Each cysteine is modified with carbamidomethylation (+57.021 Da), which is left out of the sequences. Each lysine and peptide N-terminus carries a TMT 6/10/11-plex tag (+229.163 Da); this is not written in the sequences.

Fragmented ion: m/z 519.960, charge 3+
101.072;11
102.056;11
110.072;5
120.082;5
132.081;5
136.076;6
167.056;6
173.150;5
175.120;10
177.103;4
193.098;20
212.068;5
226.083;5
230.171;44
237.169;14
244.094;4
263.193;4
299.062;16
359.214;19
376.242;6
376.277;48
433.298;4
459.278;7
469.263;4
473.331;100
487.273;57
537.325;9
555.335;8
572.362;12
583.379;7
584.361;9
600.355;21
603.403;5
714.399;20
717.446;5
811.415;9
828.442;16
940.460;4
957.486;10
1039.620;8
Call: EQINNEQPK
Confidence: high
Lower-ranked matches: none
Modified residues: only the fixed ones
Chemical formula: C61[13C]8H114N16[15N]2O22
Calculated mass: 1556.8564 Da
Share of listed intensity explained: 76%
Bonds covered: 8 of 8
Protein: Cytochrome c oxidase subunit 2 (ctaC, Q0KES8)
Organism: Cupriavidus necator
Order not fixed by the main ion series: none
Interpreted peaks: 101.072 -> imm. Q | 102.056 -> imm. E | 226.083 -> int. NE-H2O | 230.171 -> whole tag | 237.169 -> y2++ | 244.094 -> int. NE | 359.214 -> b1 | 376.277 -> y1 | 459.278 -> a2 | 469.263 -> b2-H2O | 473.331 -> y2 | 487.273 -> b2 | 572.362 -> a3 | 583.379 -> y3-H2O | 584.361 -> y3-NH3 | 600.355 -> b3 | 714.399 -> b4 | 811.415 -> b5-NH3 | 828.442 -> b5 | 940.460 -> b6-NH3 | 957.486 -> b6

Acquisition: The analysed material came from Cupriavidus necator H16. The sample: strain: H16; material: cells. The protease used was trypsin. The experiment used Q Exactive as its mass spectrometer. The software merged each recognised isotope cluster into one peak at charge 1.